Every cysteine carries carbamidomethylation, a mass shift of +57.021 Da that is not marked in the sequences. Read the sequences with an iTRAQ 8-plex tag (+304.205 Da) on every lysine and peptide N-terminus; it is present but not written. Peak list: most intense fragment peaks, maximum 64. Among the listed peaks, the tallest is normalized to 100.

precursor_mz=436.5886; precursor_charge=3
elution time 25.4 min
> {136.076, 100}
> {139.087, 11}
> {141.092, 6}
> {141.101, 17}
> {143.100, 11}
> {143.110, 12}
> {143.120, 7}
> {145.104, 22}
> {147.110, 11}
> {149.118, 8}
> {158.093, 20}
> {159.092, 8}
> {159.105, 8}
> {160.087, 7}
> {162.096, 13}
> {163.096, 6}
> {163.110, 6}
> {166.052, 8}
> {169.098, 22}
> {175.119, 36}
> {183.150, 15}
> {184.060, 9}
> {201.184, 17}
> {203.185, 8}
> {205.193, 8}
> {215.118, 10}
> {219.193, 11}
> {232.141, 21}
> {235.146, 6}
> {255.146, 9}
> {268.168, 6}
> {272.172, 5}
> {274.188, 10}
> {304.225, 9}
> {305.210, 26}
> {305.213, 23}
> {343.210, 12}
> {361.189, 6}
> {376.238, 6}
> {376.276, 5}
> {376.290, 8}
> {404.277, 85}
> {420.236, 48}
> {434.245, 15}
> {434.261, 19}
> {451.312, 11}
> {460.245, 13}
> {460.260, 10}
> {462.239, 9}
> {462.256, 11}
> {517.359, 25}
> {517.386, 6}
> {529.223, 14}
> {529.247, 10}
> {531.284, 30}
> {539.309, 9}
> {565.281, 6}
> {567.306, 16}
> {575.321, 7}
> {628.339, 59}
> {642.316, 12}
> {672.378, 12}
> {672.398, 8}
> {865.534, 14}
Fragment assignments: y1 +R = 175.119 | y2 +G = 232.141 | y3 +E = 361.189 | y4 +V = 460.245 | y5 +A = 531.284 | y6 +P = 628.339 | b1 +V = 404.277 | b2 +I = 517.359 | y1-NH3 = 158.093 | y2-NH3 = 215.118 | a1 = 376.290 | internal-PA-CO = 141.101 | internal-PA = 169.098 | imm. Y = 136.076 | intact tag = 305.210
Best hit: VIYPAVEGR
Match confidence: confident, 99%
Modifications: only the fixed ones
Calculated mass: 1306.7552 Da
Precursor mass error: -8.6 ppm
Intensity explained: 47%
Protein match: 5'-nucleotidase (NT5E, A0ABI7XWL4)
Residues: 487-495
Taxon: Felis catus
Residues whose order the peaks leave open: none

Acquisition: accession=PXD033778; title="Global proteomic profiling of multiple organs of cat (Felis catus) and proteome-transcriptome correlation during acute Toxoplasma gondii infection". The sample under study is from Felis catus. Sample details: time: 7 days post-infection. Proteins were subjected to digestion with trypsin. Instrument | TripleTOF 5600.